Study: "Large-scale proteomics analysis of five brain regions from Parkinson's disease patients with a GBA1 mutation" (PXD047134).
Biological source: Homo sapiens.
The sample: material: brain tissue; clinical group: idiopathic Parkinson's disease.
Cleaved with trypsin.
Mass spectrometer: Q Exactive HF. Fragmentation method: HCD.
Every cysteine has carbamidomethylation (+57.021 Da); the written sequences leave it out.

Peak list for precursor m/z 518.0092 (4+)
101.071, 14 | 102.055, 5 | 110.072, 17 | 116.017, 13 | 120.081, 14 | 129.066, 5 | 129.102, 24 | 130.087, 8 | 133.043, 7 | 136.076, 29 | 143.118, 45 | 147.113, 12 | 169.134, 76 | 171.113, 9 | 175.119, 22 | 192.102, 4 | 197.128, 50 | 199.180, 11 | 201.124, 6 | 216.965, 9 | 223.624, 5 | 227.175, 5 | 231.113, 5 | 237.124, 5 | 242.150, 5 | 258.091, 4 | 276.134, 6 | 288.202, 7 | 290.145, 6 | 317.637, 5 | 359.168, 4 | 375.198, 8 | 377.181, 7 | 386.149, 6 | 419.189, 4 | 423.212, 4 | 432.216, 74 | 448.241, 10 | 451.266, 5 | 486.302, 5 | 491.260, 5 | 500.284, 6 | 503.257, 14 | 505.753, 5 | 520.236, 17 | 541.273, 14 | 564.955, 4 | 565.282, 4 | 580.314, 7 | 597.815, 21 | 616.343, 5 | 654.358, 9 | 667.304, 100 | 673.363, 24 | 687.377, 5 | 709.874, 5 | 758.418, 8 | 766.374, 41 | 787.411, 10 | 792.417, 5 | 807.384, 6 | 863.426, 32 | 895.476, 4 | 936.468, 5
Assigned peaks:
mz,ion
101.071,a(1)
110.072,immonium H
120.081,immonium F
129.102,y(1)-H2O
130.087,y(1)-NH3
133.043,immonium C(cam)
147.113,y(1)
276.134,b(2)
359.168,b(3)-H2O
377.181,b(3)
448.241,y(8)++
486.302,y(4)
505.753,y(9)++
541.273,y(10)++
564.955,y(15)+++
597.815,y(11)++
654.358,y(12)++
687.377,y(6)
709.874,y(13)-NH3++
758.418,y(7)
895.476,y(8)
First choice: QFTPCQLLADHANSPNKK [0.90]
Mods: only the fixed ones | Monoisotopic mass: 2068.0160 Da | Explained intensity: 22% | Cleavages seen: 11 of 17 | Taxon: Homo sapiens | Observed mass: 2068.008 Da
Probable co-eluting peptide: HTLVEADIGIQAER, charge 3, m/z 517.94; its peaks: y(1) 175.119, y(3) 375.198, b(4) 451.266, y(4) 503.257, y(5) 616.343, y(6) 673.363, b(7) 766.374